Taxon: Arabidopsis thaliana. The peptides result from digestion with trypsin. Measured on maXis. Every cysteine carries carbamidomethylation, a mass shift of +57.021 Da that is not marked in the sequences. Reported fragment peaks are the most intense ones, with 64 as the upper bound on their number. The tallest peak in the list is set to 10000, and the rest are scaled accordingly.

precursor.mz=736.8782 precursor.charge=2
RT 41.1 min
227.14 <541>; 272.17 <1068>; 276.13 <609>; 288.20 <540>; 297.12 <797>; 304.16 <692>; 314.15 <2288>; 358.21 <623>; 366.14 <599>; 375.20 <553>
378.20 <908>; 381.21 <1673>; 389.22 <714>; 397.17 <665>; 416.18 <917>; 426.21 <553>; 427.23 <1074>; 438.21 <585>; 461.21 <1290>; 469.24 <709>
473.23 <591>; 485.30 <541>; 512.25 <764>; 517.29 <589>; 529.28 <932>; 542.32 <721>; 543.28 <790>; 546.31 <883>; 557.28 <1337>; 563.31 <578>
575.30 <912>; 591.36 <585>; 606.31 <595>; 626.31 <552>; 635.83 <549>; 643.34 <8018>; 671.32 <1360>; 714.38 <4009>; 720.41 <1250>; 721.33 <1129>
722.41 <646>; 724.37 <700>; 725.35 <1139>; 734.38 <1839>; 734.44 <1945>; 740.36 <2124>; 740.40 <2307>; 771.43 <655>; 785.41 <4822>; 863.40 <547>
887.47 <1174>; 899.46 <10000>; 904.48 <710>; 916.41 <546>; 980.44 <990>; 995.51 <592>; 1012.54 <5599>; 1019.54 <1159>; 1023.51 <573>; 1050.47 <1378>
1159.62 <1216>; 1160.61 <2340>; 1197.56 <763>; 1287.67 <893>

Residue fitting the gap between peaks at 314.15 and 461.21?
gap=147.06; residue=phenylalanine (F); residue mass=147.07

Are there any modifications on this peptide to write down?
None to report.

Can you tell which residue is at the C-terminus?
R (arginine).

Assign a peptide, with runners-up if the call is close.
GQQFLNAAPLEER
P(correct): 99%

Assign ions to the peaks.
297.12 is b3-NH3 | 304.16 is y2 | 314.15 is b3 | 375.20 is int(FLN) | 389.22 is int(QFL) | 416.18 is y3-NH3 | 461.21 is b4 | 557.28 is b5-NH3 | 626.31 is y5-NH3 | 635.83 is y11-NH3²⁺ | 643.34 is y5 | 714.38 is y6 | 785.41 is y7 | 899.46 is y8 | 995.51 is y9-NH3 | 1012.54 is y9 | 1287.67 is y11